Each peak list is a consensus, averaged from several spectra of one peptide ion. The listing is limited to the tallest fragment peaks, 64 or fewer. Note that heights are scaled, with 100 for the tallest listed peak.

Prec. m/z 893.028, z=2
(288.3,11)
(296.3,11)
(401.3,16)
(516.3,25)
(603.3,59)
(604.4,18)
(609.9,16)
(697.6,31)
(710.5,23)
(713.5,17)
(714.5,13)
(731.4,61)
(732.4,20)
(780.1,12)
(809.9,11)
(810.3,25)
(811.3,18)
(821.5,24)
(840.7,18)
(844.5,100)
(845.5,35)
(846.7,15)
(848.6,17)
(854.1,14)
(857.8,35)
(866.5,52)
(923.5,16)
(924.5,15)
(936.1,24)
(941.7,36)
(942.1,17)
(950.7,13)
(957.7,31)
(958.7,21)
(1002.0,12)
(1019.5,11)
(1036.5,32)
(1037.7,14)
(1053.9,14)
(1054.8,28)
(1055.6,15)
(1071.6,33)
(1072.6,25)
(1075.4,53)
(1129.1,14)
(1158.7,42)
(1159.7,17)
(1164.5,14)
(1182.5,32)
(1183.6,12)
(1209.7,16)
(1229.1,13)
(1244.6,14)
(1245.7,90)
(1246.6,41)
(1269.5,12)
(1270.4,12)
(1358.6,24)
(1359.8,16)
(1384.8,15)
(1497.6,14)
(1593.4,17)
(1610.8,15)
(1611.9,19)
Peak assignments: 288.3 y2+; 401.3 y3+; 516.3 y4+; 603.3 y5+; 731.4 y6+; 844.5 y7+; 957.7 y8+; 1071.6 y9+; 1158.7 y10+; 1245.7 y11+; 780.1 y14++; 941.7 b9+; 1054.8 b10+; 1384.8 b13+; 1610.8 b15+; 296.3 b3-H2O+; 923.5 b9-H2O+; 604.4 y5+ M+1; 732.4 y6+ M+1; 845.5 y7+ M+1; 958.7 y8+ M+1; 1072.6 y9+ M+1; 1159.7 y10+ M+1; 1246.6 y11+ M+1
Peptide call: ILSILSSNIIQSDLLR
Certainty: very high
PTMs: none; Formula: C79H141N21O25; Intensity explained: 50%; Protein: Proteasome component ecm29 (ecm29, Q9P7H8); Residues: 323-338; Organism: Schizosaccharomyces pombe; Order taken from the database: S3-L5

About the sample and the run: organism=Schizosaccharomyces pombe. How were the ions fragmented? By CID. The fragment scans are low resolution (about ±0.5 m/z).